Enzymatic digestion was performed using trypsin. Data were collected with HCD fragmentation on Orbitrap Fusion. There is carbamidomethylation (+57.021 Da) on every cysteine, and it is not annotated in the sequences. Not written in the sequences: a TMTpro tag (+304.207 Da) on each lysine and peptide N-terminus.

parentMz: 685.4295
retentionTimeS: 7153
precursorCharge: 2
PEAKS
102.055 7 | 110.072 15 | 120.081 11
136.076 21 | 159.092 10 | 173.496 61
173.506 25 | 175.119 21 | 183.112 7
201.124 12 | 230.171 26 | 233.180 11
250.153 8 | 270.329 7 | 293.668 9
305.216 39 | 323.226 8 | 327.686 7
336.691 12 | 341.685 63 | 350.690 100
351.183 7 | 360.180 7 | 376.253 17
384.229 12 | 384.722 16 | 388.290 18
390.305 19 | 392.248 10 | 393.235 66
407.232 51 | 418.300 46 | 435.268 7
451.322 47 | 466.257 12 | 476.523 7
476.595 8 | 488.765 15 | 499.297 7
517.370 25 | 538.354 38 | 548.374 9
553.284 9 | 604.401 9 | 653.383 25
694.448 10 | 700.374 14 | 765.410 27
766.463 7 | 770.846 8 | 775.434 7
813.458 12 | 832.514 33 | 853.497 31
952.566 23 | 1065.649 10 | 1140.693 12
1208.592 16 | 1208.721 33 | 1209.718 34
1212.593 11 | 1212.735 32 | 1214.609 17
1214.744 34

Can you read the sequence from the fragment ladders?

The precursor ion (m/z 685.4295, charge 2+) has a neutral mass of 1368.844 Da.

y fragments, read from the C-terminus, starting with one water and one proton (19.018):
y1 451.322: +432.304 = K(+304.21)
y2 538.354: +87.032 = S
y3 653.383: +115.029 = D
y4 766.463: +113.080 = L/I
y5 853.497: +87.034 = S
y6 952.566: +99.069 = V
From the last y ion to the whole peptide (MH+): 417.29 = L/I with the terminal +304.21

Series: b; read from: N-terminus; start: a proton (1.007):
b1 418.300: +417.293 = L/I with the terminal +304.21
b2 517.370: +99.070 = V
b3 604.401: +87.031 = S
b5 832.514: +228.113 = a gap consistent with D + L/I, or E + V, or M + P
Step from the final b ion to the whole peptide (MH+ - H2O): 519.33 = a gap consistent with K(+304.21) + S

Record: peptide LVSIDSK, matched; mass 1368.847 Da, calculated. Note that the steps do not separate L from I.

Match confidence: very strong, 99%
Fragment ions: intact tag (305.22), a(1)+ (390.31), b(1)+ (418.30), y(1)+ (451.32), b(2)+ (517.37), y(2)+ (538.35), b(3)+ (604.40), y(3)+ (653.38), y(4)+ (766.46), b(5)+ (832.51), y(5)+ (853.50), y(6)+ (952.57)